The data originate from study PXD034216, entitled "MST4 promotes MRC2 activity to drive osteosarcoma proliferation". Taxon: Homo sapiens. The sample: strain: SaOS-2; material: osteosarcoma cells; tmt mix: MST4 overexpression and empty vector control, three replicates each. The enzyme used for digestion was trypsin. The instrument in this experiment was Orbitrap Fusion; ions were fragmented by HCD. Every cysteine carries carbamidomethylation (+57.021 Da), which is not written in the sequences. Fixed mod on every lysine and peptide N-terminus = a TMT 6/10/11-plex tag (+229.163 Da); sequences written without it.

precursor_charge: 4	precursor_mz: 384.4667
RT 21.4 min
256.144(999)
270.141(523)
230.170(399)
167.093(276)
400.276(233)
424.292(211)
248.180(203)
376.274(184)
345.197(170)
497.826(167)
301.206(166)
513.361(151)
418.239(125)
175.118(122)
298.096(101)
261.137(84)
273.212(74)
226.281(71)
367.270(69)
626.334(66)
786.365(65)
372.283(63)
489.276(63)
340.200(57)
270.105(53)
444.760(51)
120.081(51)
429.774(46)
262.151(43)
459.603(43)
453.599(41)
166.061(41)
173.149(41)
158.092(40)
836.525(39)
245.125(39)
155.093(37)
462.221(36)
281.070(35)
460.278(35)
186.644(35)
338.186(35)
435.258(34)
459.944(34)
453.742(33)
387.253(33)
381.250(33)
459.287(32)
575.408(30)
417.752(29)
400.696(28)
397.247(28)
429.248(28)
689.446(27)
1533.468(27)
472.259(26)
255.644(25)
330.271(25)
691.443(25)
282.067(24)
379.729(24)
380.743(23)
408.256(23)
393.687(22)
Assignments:
y1 +R: 175.118
y2 +S: 262.151
y4 +GV: 418.239
y5 +A: 489.276
y6 +H: 626.334
y7 +C: 786.365
y7++: 393.687
b1 +A: 301.206
b2 +V: 400.276
b3 +L: 513.361
y1-NH3: 158.092
y2-NH3: 245.125
a1: 273.212
a2: 372.283
intact tag: 230.170
First choice: AVLVHCHAGVSR
Estimated confidence: 99%
Calculated monoisotopic mass: 1533.8401 Da; Precursor mass error: -1.6 ppm; Bond coverage: 9 of 11; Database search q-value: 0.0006; Protein match: Dual specificity protein phosphatase 12 (DUSP12, Q9UNI6); Position in protein: 110-121; Organism: Homo sapiens; Observed mass: 1533.838 Da; Residues whose order the peaks leave open: V4-H5, G9-V10